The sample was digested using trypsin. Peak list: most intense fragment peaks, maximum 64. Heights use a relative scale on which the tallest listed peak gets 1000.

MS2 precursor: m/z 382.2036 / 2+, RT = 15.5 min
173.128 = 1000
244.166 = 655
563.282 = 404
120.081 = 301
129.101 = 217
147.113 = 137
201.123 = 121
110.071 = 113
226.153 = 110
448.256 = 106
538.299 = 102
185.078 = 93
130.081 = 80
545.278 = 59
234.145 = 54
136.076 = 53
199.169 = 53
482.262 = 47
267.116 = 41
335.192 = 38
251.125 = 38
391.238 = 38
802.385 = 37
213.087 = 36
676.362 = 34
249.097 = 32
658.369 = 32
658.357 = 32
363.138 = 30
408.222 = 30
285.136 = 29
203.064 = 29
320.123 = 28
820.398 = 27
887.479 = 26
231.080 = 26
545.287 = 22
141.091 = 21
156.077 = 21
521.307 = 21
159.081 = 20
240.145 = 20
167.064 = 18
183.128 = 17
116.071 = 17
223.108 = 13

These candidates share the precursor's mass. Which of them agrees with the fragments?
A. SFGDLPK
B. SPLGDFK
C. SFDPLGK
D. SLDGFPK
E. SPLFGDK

Answer: D (SLDGFPK). The matched b and y ions number 3 for A, 2 for B, 2 for C, 7 for D and 2 for E.

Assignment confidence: 0.99
Peak assignments: a2 173.128, y2 244.166, y5 563.282, Imm-F 120.081, y1-H2O 129.101, y1 147.113, b2 201.123, y2-H2O 226.153, y4 448.256, y3 391.238, y6 676.362, y6-H2O 658.357, int(DGF) 320.123